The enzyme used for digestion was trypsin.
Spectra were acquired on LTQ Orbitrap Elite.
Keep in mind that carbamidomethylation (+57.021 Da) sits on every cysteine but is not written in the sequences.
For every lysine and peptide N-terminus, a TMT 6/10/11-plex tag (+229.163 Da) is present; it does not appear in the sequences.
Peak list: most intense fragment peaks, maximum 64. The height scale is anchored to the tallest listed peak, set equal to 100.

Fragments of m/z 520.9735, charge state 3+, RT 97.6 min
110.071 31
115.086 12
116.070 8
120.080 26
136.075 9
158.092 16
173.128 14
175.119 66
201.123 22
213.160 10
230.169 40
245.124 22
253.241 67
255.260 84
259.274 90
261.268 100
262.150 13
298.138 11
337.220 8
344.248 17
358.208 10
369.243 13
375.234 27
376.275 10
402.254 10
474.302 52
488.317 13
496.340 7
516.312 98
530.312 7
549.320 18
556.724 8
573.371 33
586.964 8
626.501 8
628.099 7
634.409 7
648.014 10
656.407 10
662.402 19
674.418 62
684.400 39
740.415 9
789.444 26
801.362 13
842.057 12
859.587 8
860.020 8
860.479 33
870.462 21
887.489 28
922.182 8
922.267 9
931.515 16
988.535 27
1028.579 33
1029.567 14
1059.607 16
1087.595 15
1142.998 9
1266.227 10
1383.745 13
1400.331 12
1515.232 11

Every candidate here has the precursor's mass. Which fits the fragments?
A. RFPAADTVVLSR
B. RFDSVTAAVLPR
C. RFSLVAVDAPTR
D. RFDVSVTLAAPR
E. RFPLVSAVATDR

Answer: A

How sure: high, 99%
Peaks accounted for: 120.080 (imm(F)) | 158.092 (y1-17) | 173.128 (internal TV-28) | 175.119 (y1) | 201.123 (internal TV) | 213.160 (internal VL) | 230.169 (tag ion) | 245.124 (y2-17) | 262.150 (y2) | 358.208 (y3-17) | 375.234 (y3) | 474.302 (y4) | 516.312 (b2-17) | 573.371 (y5) | 656.407 (y6-18) | 674.418 (y6) | 684.400 (b4-17) | 789.444 (y7) | 860.479 (y8) | 870.462 (b6-17) | 887.489 (b6) | 931.515 (y9) | 988.535 (b7) | 1028.579 (y10)